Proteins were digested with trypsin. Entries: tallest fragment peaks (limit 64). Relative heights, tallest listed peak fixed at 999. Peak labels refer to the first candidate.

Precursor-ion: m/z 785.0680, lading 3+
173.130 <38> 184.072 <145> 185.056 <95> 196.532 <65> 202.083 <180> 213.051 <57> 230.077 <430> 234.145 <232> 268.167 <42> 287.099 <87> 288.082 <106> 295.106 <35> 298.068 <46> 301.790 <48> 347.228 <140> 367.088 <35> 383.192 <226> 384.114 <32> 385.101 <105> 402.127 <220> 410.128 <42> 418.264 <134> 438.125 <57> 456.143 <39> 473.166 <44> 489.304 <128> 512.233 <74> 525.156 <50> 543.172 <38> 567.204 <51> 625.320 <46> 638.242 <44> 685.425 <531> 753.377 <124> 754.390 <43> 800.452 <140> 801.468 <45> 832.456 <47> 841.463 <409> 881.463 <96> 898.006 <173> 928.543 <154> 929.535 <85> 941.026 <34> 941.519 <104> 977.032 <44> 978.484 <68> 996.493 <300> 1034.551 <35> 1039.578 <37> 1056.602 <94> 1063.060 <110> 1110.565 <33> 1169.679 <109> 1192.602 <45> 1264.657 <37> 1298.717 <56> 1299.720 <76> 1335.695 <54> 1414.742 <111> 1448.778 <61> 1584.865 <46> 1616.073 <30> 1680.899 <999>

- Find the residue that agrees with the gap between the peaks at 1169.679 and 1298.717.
  The spacing comes out at 129.038. That corresponds to glutamate (E), residue mass 129.043.

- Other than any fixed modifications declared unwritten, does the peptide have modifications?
  No modification to report.

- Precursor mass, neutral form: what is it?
  First m/z − 1.00728, then × 3: 2352.182 Da.

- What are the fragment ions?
  - y2 +SK, 234.145
- y3 +L, 347.228
- y4 +A, 418.264
- y5 +A, 489.304
- y7 +PV, 685.425
- y8 +D, 800.452
- y9 +K, 928.543
- y10 +Q, 1056.602
- y11 +L, 1169.679
- y12 +E, 1298.717
- y16, 1680.899
- y18++ +SL, 941.026
- b2 +ND, 230.077
- b3 +G, 287.099
- b4 +D, 402.127
- b5 +A, 473.166
- y10-NH3, 1039.578
- y16-NH3++, 832.456
- b2-NH3, 213.051
- b4-H2O, 384.114
- b4-NH3, 385.101
- b5-NH3, 456.143
- b6-NH3, 543.172
- a2, 202.083
- int. LPG, 268.167
- int. DGD, 288.082
- int. PGLD, 383.192
- int. PGLDE, 512.233
- int. PGLDEL, 625.320
- y12 M+1, 1299.720

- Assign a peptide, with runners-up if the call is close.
  - NDGDASLPGLDELQKDPVAALSK, 0.99

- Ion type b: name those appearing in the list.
  b2, b3, b4 and b5.

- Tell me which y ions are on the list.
  y2, y3, y4, y5, y7, y8, y9, y10, y11, y12, y16 and y18.